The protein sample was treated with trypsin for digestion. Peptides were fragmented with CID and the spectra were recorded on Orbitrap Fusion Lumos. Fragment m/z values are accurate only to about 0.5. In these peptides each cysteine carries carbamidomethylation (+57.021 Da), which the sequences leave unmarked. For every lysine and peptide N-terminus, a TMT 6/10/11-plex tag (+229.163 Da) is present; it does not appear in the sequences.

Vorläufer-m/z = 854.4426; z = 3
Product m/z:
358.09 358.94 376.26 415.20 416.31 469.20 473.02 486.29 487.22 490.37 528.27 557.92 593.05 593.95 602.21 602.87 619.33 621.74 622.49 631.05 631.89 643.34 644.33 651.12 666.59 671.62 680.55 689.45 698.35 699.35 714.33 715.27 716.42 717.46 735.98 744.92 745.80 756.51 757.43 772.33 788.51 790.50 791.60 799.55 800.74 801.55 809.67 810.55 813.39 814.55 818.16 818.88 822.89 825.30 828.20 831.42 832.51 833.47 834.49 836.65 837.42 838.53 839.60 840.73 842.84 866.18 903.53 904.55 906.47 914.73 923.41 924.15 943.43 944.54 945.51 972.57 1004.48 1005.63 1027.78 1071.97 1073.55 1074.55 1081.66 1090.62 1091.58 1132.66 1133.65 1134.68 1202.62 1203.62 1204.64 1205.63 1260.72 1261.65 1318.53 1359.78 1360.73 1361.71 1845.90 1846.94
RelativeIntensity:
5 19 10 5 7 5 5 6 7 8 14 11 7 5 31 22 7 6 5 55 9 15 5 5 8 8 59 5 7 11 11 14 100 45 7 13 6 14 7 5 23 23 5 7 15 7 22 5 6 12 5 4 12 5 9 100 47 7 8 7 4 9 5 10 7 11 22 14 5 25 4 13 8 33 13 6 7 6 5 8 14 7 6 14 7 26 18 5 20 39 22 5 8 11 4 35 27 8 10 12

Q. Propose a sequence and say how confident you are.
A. NIADLM[Oxidation]TQAGVEELDPENK 99%

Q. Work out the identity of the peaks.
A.
y1 +K: 376.26
y2 +N: 490.37
y3 +E: 619.33
y4 +P: 716.42
y4(2+): 358.94
y5 +D: 831.42
y5(2+): 416.31
y6 +L: 944.54
y7 +E: 1073.55
y8 +E: 1202.62
y11(2+) +AGV: 715.27
b3 +NIA: 528.27
b4 +D: 643.34
b5 +L: 756.51
b6 +M[Oxidation]: 903.53
b7 +T: 1004.48
b8 +Q: 1132.66
b9 +A: 1203.62
b9(2+): 602.21
b10 +G: 1260.72
b10(2+): 631.05
b11 +V: 1359.78
b11(2+): 680.55
b12(2+) +E: 744.92
b13(2+) +E: 809.67
b14(2+) +L: 866.18
b15 +D: 1845.90
b15(2+): 923.41
y4-18: 698.35
y4-17: 699.35
y5-18: 813.39
b12-18(2+): 735.98
b15-18(2+): 914.73
b4 M+1: 644.33
y4 M+1: 717.46
b5 M+1: 757.43
y5 M+1: 832.51
b6 M+1: 904.55
y6 M+1: 945.51
b7 M+1: 1005.63
y7 M+1: 1074.55
b8 M+1: 1133.65
b9 M+1: 1204.64
b11 M+1: 1360.73
b15 M+1: 1846.94

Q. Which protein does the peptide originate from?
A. Heat shock factor-binding protein 1 (Hsbp1, Q9CQZ1), residues 51 to 69.